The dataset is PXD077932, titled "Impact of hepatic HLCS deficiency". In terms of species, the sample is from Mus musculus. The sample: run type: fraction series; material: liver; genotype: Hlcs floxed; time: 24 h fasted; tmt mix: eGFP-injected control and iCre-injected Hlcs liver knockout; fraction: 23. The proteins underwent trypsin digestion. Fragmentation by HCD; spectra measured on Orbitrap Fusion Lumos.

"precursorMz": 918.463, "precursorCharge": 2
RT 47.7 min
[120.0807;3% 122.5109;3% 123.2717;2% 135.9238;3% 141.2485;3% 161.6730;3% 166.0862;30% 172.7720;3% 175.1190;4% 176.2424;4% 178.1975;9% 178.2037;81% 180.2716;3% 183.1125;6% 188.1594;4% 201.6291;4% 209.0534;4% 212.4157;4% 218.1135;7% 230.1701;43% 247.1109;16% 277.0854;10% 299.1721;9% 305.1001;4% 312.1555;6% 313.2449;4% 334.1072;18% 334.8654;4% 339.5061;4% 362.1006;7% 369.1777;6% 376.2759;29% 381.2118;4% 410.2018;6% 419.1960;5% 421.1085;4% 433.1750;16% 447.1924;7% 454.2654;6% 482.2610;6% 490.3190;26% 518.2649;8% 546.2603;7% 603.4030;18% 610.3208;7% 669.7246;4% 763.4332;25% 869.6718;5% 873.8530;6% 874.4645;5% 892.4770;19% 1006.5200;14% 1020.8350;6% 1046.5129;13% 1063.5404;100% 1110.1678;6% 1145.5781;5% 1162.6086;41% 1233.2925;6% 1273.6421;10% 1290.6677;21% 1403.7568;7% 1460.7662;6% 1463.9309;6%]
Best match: VM[Oxidation]EGLQVGNEC[Carbamidomethyl]LNK[TMT6plex]
Assignment confidence: 99%
Calculated mass: 1834.9120 Da; Intensity explained: 66%; Source protein: Charged multivesicular body protein 6 (Chmp6, P0C0A3); Species: Mus musculus; Residues whose order the peaks leave open: V1-M2
Labelled peaks:
m/z 1063.5404: y7
m/z 230.1701: whole tag
m/z 1162.6086: y8
m/z 376.2759: y1
m/z 490.3190: y2
m/z 763.4332: y4
m/z 1290.6677: y9
m/z 892.4770: y5
m/z 603.4030: y3
m/z 334.1072: internal M[Oxidation]EG
m/z 433.1750: b4
m/z 247.1109: b2
m/z 1006.5200: y6
m/z 1046.5129: y7-NH3
m/z 277.0854: internal M[Oxidation]E
m/z 1273.6421: y9-NH3
m/z 299.1721: internal GLQ
m/z 518.2649: a5
m/z 447.1924: internal M[Oxidation]EGL
m/z 546.2603: b5
m/z 610.3208: b6-CH4SO
m/z 1403.7568: y10
m/z 482.2610: b5-CH4SO
m/z 369.1777: b4-CH4SO
m/z 312.1555: b3-CH4SO
m/z 183.1125: b2-CH4SO
m/z 1460.7662: y11
m/z 1145.5781: y8-NH3
m/z 874.4645: y5-H2O